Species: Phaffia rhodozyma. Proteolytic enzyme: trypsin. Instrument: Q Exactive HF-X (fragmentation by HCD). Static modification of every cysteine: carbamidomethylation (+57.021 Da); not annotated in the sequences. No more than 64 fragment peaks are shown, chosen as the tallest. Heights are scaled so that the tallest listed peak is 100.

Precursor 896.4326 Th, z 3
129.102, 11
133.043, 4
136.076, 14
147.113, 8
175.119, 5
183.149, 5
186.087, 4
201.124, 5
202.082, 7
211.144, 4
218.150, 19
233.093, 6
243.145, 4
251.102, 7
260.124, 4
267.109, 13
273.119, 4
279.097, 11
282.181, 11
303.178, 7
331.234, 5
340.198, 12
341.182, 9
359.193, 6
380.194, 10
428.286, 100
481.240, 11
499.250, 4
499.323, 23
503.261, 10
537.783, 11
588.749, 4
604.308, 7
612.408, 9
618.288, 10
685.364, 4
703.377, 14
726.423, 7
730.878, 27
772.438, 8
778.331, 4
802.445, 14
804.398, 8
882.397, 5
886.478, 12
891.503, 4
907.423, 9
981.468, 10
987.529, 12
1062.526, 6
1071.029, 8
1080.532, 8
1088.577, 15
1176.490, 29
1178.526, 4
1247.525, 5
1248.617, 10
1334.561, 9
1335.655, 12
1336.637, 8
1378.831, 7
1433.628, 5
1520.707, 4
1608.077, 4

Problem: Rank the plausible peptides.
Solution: YDPK(gg)YTVVSNASCTTNCLAPLAK
ID confidence: 99%

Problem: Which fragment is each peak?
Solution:
mz,ion
129.102,y(1)-H2O
133.043,imm(C(cam))
136.076,imm(Y)
147.113,y(1)
183.149,int. PL-CO
186.087,int. NA
201.124,y(2)-NH3
202.082,int. SN
211.144,int. PL
218.150,y(2)
251.102,a(2)
273.119,int. SNA
279.097,b(2)
282.181,int. LAP
331.234,y(3)
340.198,int. PK(gg)
428.286,y(4)
499.323,y(5)
503.261,int. PK(gg)Y
604.308,int. PK(gg)YT
612.408,y(6)
618.288,b(4)
703.377,int. PK(gg)YTV
772.438,y(7)
802.445,int. PK(gg)YTVV
882.397,b(6)
886.478,y(8)
981.468,b(7)
987.529,y(9)
1062.526,b(8)-H2O
1080.532,b(8)
1088.577,y(10)
1248.617,y(11)
1520.707,y(14)

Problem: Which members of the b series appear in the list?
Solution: b2, b4, b6, b7 and b8.

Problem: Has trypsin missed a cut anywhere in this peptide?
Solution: The peptide contains none.